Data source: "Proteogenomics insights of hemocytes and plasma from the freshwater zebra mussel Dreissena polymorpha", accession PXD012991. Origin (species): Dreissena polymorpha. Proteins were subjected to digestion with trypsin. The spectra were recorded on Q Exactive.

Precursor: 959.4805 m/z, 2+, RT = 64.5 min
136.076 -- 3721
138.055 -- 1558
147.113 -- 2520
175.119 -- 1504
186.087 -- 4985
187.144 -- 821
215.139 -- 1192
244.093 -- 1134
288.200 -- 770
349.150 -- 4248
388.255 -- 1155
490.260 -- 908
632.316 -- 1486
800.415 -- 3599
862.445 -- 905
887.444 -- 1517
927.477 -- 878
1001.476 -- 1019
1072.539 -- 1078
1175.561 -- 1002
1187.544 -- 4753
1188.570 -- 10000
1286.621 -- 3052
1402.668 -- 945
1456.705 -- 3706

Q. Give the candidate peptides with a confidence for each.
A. GQYIGLVDANSPAEDAGLK
Chance of being right: 99%

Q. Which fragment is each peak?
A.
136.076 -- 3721 imm Y
138.055 -- 1558 unknown
147.113 -- 2520 y1+
175.119 -- 1504 unknown
186.087 -- 4985 b2+
187.144 -- 821 unknown
215.139 -- 1192 unknown
244.093 -- 1134 int. DAG
288.200 -- 770 unknown
349.150 -- 4248 b3+
388.255 -- 1155 y4+
490.260 -- 908 unknown
632.316 -- 1486 y6+
800.415 -- 3599 y8+
862.445 -- 905 unknown
887.444 -- 1517 y9+
927.477 -- 878 unknown
1001.476 -- 1019 y10+
1072.539 -- 1078 y11+
1175.561 -- 1002 unknown
1187.544 -- 4753 y12+
1188.570 -- 10000 unknown
1286.621 -- 3052 b13+
1402.668 -- 945 unknown
1456.705 -- 3706 y15+

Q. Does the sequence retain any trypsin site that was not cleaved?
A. No.

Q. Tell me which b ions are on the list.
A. b2, b3 and b13.

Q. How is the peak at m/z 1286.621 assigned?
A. m/z 1286.621, ion b13+, the first 13 residues (GQYIGLVDANSPA), charge 1+.